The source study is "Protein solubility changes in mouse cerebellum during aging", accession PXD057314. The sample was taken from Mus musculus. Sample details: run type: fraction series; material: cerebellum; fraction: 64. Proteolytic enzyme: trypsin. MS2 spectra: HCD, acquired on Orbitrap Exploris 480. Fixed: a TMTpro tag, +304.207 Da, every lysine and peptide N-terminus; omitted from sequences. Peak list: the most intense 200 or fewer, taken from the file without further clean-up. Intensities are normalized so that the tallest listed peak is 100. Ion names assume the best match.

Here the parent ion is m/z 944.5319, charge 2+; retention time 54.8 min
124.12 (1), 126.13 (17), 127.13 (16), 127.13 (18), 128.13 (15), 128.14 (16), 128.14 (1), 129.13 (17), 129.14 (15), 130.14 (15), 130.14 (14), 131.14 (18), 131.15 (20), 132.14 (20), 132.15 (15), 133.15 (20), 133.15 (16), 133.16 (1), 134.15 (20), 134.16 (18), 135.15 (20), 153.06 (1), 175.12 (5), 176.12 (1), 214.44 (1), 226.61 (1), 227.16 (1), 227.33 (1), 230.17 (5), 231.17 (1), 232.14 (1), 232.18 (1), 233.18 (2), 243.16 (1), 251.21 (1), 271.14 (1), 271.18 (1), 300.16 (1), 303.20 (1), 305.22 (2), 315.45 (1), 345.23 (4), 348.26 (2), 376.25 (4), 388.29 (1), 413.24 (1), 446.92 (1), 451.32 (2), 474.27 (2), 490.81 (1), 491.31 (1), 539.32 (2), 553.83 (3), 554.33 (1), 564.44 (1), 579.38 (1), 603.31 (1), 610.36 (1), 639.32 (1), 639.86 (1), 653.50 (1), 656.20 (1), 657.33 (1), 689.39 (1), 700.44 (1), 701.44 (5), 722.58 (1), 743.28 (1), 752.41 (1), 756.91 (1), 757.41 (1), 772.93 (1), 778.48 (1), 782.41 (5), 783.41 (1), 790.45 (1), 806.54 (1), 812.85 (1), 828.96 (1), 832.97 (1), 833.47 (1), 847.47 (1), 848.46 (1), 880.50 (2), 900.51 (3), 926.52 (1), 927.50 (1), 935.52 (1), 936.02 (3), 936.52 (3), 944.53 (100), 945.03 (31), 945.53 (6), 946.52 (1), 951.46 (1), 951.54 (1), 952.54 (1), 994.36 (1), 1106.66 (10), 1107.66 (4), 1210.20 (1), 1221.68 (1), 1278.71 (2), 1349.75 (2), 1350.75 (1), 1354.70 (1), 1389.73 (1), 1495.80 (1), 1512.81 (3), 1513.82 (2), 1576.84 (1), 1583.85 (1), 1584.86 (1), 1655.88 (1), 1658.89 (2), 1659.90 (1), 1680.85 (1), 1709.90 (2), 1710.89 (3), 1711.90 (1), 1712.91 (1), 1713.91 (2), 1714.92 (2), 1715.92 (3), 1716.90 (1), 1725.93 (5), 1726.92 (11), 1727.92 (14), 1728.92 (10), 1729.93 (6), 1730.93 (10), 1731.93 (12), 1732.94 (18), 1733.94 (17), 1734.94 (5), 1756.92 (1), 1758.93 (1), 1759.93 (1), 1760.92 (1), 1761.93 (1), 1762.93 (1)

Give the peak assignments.
y1 (175.12), y2 (232.14), y3 (345.23), y4 (474.27), y5 (603.31), y7 (1106.66), y7++ (553.83), y8 (1221.68), y9 (1278.71), y9++ (639.86), y10 (1349.75), y11 (1512.81), y11++ (756.91), b1 (376.25), b2 (539.32), b3 (610.36), b5 (782.41), b10++ (828.96), b11-H2O++ (848.46), a1 (348.26), parent-H2O++ (935.52), parent-NH3++ (936.02), parent++ (944.53), int. EIG (300.16), tag ion (305.22), reporter (126.13), reporter (127.13), reporter (127.13), reporter (128.13), reporter (128.14), reporter (128.14), reporter (129.13), reporter (129.14), reporter (130.14), reporter (130.14), reporter (131.14), reporter (131.15), reporter (132.14), reporter (132.15), reporter (133.15), reporter (133.15), reporter (133.16), reporter (134.15), reporter (134.16), reporter (135.15), y1 isotope (176.12), y7++ isotope (554.33), y11++ isotope (757.41), b5 isotope (783.41), parent-NH3++ isotope (936.52), parent++ isotope (945.03), parent++ 2nd isotope (945.53), y7 isotope (1107.66), y10 isotope (1350.75), y11 isotope (1513.82)

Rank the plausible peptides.
AYAGDKAEEIGR
Reliability: 0.99

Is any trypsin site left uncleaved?
1 missed: after K6.

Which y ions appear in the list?
y1, y2, y3, y4, y5, y7, y8, y9, y10 and y11.